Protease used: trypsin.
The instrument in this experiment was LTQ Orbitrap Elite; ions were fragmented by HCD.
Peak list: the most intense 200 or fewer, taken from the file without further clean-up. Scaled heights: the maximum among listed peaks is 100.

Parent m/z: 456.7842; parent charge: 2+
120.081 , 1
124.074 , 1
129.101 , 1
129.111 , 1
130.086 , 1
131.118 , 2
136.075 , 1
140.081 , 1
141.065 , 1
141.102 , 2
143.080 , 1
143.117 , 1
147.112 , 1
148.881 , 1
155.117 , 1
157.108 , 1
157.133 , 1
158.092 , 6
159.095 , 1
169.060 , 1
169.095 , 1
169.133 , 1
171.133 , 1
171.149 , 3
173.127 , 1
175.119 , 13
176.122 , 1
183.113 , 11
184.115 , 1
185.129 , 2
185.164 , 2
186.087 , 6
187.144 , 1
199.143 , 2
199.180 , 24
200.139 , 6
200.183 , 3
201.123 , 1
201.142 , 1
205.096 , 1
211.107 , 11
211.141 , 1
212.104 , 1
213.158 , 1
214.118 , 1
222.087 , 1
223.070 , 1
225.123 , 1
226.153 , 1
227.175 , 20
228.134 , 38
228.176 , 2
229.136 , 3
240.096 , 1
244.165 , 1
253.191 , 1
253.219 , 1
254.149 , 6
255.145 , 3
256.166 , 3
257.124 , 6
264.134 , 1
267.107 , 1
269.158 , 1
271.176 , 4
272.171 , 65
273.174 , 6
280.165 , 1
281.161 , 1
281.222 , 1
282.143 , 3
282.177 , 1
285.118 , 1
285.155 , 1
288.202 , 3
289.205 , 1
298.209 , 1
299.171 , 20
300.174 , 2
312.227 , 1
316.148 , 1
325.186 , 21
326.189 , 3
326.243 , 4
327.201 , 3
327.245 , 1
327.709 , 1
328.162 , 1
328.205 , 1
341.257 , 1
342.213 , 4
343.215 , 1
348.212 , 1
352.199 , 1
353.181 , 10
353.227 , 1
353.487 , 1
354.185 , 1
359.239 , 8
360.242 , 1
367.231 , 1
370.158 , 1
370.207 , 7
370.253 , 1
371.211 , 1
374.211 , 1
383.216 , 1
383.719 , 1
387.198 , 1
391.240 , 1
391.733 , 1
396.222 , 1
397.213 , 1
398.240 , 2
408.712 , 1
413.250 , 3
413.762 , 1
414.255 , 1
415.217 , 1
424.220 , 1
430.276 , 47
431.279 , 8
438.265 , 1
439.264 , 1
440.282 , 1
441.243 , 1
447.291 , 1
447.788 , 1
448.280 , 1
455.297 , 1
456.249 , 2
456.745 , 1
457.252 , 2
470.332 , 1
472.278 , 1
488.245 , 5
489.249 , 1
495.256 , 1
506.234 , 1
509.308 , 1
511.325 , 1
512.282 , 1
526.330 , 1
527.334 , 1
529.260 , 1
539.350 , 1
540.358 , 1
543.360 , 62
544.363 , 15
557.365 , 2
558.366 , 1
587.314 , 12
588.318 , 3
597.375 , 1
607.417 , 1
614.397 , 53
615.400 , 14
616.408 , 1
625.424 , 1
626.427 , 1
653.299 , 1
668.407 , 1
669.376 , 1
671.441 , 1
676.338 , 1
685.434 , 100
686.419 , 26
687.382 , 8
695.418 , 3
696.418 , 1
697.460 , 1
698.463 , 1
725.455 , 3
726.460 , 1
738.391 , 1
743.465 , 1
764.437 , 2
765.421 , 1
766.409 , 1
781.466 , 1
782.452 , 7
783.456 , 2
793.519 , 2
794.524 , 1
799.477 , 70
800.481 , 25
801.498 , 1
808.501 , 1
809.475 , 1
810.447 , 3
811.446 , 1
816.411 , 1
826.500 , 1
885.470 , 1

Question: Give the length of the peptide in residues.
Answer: Its length is 9 residues.

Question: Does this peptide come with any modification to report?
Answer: No, none.

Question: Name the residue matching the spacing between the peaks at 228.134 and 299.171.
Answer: With a residue mass of 71.037, alanine (A) matches the gap of 71.037.

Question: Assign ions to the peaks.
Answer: 175.119 (y1 +R), 288.202 (y2 +I), 359.239 (y3 +A), 430.276 (y4 +A), 543.360 (y5 +I), 614.397 (y6 +A), 685.434 (y7 +A), 799.477 (y8 +N), 228.134 (b2 +IN), 299.171 (b3 +A), 370.207 (b4 +A), 157.108 (y1-18), 158.092 (y1-17), 342.213 (y3-17), 413.250 (y4-17), 526.330 (y5-17), 597.375 (y6-17), 668.407 (y7-17), 782.452 (y8-17), 391.733 (y8-17^2), 211.107 (b2-17), 281.161 (b3-18), 282.143 (b3-17), 352.199 (b4-18), 353.181 (b4-17), 200.139 (a2), 271.176 (a3), 143.080 (int. AA), 157.133 (int. AI-28), 185.129 (int. AI), 186.087 (int. NA), 256.166 (int. AAI), 257.124 (int. NAA), 327.201 (int. AAIA), 159.095 (y1-17 isotope), 176.122 (y1 isotope), 201.142 (a2 isotope), 229.136 (b2 isotope), 289.205 (y2 isotope), 300.174 (b3 isotope), 343.215 (y3-17 isotope), 354.185 (b4-17 isotope), 360.242 (y3 isotope), 371.211 (b4 isotope), 414.255 (y4-17 isotope), 431.279 (y4 isotope), 527.334 (y5-17 isotope), 544.363 (y5 isotope), 615.400 (y6 isotope), 616.408 (y6 2nd isotope), 783.456 (y8-17 isotope), 800.481 (y8 isotope)

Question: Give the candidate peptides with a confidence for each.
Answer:
* INAAIAAIR: high, 99%

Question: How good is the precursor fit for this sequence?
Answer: Against the calculated m/z of 456.7849, the error is -1.5 ppm.

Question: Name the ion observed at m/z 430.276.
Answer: m/z 430.276 is y4: the last 4 residues (AAIR), charge 1+.

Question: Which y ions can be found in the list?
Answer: y1, y2, y3, y4, y5, y6, y7 and y8.